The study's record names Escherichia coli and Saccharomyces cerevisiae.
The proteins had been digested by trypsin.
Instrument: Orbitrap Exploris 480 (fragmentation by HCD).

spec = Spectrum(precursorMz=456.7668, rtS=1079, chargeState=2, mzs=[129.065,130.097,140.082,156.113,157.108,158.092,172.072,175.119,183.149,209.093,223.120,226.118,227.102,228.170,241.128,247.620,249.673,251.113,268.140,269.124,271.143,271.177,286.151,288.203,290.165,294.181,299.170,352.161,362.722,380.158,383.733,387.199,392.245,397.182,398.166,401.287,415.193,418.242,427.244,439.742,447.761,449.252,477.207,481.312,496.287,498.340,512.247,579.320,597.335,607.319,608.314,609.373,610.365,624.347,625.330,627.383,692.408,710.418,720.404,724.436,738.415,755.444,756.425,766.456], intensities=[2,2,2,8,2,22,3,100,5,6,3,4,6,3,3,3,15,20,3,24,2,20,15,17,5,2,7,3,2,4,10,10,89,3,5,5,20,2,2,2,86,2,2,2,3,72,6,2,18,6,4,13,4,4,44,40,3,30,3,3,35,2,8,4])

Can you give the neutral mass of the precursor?
Applying (m/z − 1.00728) × 2 yields 911.519 Da.

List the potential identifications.
EREPILR, very high

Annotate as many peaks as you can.
175.12 y1
288.20 y2
401.29 y3
498.34 y4
249.67 y4++
627.38 y5
392.25 y6++
286.15 b2
415.19 b3
512.25 b4
625.33 b5
738.42 b6
157.11 y1-H2O
158.09 y1-NH3
271.18 y2-NH3
481.31 y4-NH3
609.37 y5-H2O
766.46 y6-NH3
383.73 y6-NH3++
268.14 b2-H2O
269.12 b2-NH3
397.18 b3-H2O
398.17 b3-NH3
247.62 b4-H2O++
607.32 b5-H2O
720.40 b6-H2O
387.20 a3
597.34 a5
710.42 a6
447.76 p-H2O++
209.09 int(EP-H2O)
227.10 int(EP)
496.29 int(REPI)

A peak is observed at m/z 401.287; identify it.
m/z 401.287 corresponds to y3, i.e. the last 3 residues (ILR), charge 1+.

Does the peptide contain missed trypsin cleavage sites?
The sequence shows 1: after R2.